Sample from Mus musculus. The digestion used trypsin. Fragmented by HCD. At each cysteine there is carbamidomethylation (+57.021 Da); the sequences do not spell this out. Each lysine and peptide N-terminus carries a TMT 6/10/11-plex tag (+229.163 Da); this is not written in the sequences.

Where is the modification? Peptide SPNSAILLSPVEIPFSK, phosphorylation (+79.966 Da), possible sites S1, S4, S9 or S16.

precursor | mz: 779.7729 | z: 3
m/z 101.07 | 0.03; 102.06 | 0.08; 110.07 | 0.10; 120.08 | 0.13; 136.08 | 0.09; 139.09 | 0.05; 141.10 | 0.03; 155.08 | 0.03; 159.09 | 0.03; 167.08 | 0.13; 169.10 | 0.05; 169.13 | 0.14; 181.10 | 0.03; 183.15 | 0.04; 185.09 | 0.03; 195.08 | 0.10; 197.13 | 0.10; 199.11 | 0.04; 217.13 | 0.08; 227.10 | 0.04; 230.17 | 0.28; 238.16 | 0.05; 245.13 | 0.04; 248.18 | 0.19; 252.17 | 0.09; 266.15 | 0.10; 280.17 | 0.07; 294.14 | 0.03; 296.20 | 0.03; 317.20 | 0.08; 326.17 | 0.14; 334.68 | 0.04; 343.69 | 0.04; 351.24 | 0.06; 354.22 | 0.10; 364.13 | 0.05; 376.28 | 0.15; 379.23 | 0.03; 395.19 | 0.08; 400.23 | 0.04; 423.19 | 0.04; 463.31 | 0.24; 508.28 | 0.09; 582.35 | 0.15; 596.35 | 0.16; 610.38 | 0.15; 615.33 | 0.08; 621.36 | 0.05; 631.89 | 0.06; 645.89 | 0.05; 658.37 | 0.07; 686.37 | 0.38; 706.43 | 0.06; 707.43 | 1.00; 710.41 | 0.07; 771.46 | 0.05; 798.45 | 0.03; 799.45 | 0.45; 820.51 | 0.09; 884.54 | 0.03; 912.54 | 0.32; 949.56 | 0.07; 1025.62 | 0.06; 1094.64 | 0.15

On the basis of b5 at 686.37, b6 at 799.45 and b7 at 912.54, the site that fits is S9, not S4. S9 accounts for y2 at 463.31, y3 at 610.38 and y4 at 707.43, which S16 cannot do. Compatible with b5 at 686.37, b6 at 799.45 and b7 at 912.54: S9. Not compatible: S1. The peptide is SPNSAILLS[Phospho]PVEIPFSK, with the modification on S9.

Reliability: firm, 99%
Fragment annotation:
376.28,y1
463.31,y2
610.38,y3
707.43,y4
354.22,y4^2
820.51,y5
949.56,y6
317.20,b1
615.33,b4
686.37,b5
799.45,b6
912.54,b7
1025.62,b8
1094.64,b9-H3PO4
658.37,a5
771.46,a6
884.54,a7
169.13,int PV-CO
197.13,int PV
217.13,int PF-CO
245.13,int PF
326.17,int PVE
364.13,int S[Phospho]PV
102.06,immonium E
120.08,immonium F
230.17,tag ion